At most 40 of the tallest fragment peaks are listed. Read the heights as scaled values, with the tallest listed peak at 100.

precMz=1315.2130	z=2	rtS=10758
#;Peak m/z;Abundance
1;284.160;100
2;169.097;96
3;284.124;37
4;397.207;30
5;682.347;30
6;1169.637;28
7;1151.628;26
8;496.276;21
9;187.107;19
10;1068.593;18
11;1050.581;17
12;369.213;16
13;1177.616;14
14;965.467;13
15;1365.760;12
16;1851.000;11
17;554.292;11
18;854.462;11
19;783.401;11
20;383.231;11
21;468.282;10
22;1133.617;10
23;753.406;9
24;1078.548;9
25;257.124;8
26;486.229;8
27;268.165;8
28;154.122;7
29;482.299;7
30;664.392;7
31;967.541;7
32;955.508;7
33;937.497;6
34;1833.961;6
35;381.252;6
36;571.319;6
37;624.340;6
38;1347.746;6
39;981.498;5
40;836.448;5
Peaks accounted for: 187.11 [y2 +AP]; 284.16 [y3 +P]; 383.23 [y4 +V]; 369.21 [b4]; 482.30 [b5 +L]; 854.46 [b9]; 955.51 [b10 +T]; 1068.59 [b11 +L]; 1169.64 [b12 +T]; 1365.76 [b14 +PV]; 1851.00 [b18]; 169.10 [y2-H2O]; 836.45 [b9-H2O]; 937.50 [b10-H2O]; 1050.58 [b11-H2O]; 1151.63 [b12-H2O]; 1347.75 [b14-H2O]; 1833.96 [b18-NH3]; 257.12 [int QQ]; 268.17 [int PGL]; 284.12 [int PAD]; 381.25 [int PGLL]; 397.21 [int PADL]; 468.28 [int PGLLS]; 486.23 [int TQQQ]; 496.28 [int PADLV]; 554.29 [int PVTQQ]; 682.35 [int PVTQQQ]
Ranking:
#1 TPGLLSLGDTLTPVTQQQPADLVPAP (0.90)
Modified residues: none | Molecular formula: C117H193N29O39 | Calculated mass: 2628.4010 Da | Precursor error: +4.0 ppm | Organism: Chlamydomonas reinhardtii | Stretches of unproven order: T1-L4, S6-D9, P13-V14, T15-Q18, P19-L22, A25-P26

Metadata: The sample derives from Chlamydomonas reinhardtii. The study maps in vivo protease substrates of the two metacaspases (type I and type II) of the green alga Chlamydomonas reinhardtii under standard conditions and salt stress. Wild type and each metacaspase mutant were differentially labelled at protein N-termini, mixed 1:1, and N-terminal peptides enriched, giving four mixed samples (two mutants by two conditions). Conditions of this sample: material: cells; extract: N-terminal peptides enriched by strong cation exchange; mix: wild type (light label) and metacaspase mutant (heavy label). The digestion used trypsin. Instrument: Q Exactive HF (fragmentation by HCD).